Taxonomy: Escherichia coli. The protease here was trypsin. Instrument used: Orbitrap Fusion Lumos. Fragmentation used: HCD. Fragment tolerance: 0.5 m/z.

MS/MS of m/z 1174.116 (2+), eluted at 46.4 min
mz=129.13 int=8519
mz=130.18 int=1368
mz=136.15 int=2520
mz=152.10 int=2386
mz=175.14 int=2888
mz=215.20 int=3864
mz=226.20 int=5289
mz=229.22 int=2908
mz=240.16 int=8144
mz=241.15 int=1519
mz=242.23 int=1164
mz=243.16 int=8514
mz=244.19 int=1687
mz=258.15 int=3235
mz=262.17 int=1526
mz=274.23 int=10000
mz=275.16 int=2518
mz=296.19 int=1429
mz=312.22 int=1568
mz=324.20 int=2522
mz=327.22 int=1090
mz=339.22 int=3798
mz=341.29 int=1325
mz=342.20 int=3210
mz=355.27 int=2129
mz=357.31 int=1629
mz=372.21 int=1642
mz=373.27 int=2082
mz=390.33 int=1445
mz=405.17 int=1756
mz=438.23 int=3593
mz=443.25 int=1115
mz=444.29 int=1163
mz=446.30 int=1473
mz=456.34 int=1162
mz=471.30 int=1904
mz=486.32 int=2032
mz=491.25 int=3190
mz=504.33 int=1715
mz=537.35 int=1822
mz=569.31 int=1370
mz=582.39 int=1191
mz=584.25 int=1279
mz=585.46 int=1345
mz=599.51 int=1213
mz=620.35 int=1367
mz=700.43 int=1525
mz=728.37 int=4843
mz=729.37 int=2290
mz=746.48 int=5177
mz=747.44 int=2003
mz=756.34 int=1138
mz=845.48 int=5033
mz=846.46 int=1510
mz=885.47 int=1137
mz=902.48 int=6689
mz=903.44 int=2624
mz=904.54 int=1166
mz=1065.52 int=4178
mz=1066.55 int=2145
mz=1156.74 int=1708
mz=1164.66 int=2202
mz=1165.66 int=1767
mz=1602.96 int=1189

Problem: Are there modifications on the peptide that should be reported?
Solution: The answer is no.

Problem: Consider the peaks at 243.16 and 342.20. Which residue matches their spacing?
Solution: The gap equals 99.04 and corresponds to valine (V), which has a residue mass of 99.07.

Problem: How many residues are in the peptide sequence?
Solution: The peptide is 20 residues long.

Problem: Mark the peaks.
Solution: 262.17 y2, 390.33 y3, 491.25 y4, 620.35 y5, 845.48 y7, 902.48 y8, 1065.52 y9, 1164.66 y10, 243.16 b2, 342.20 b3, 471.30 b4, 599.51 b5, 746.48 b6, 129.13 y1-H2O, 372.21 y3-H2O, 373.27 y3-NH3, 885.47 y8-NH3, 324.20 b3-H2O, 582.39 b5-NH3, 728.37 b6-H2O, 215.20 a2, 443.25 a4, 136.15 immonium Y, 747.44 b6 isotope, 846.46 y7 isotope, 903.44 y8 isotope

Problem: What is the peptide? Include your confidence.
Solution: ELVEKFPQIVVYGPQETQDK
Reliability: secure
Next best: -

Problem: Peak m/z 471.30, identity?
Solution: The ion observed at m/z 471.30 is b4. It represents the first 4 residues (ELVE), charge 1+.